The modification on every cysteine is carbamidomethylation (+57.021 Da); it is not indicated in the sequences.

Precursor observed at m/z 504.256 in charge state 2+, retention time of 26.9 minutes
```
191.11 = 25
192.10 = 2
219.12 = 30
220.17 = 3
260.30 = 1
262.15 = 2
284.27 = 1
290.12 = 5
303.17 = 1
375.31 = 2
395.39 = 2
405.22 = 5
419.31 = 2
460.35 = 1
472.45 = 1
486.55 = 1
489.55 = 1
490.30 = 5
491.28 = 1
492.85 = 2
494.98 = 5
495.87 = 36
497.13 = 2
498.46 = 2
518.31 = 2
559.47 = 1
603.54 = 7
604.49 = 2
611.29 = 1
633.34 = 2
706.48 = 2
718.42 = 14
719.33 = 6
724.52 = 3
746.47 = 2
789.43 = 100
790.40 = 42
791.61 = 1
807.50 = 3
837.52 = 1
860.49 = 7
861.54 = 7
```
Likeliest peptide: FAADLDIDK 99%
Modified residues: none
Elemental formula: C45H70N10O16
Explained intensity: 72%
Bond coverage: 6 of 8
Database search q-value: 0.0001
Annotation:
a2	191.11
b2	219.12
b3	290.12
y3	375.31
b4	405.22
y6	718.42
y6 13C	719.33
y7	789.43
y7 13C	790.40
y8	860.49
b8	861.54

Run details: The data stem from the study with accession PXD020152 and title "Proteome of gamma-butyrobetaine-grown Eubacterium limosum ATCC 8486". Sample organism: Eubacterium limosum. Experimental condition: strain: ATCC 8486; genome: CP019962.1; material: cells; treatment: gamma-butyrobetaine as growth substrate; dose: 50 mM; medium: defined anaerobic low salt medium. Proteolytic enzyme: trypsin. The mass spectrometer used for acquisition was Orbitrap Fusion. Fragment m/z values are accurate only to about 0.5.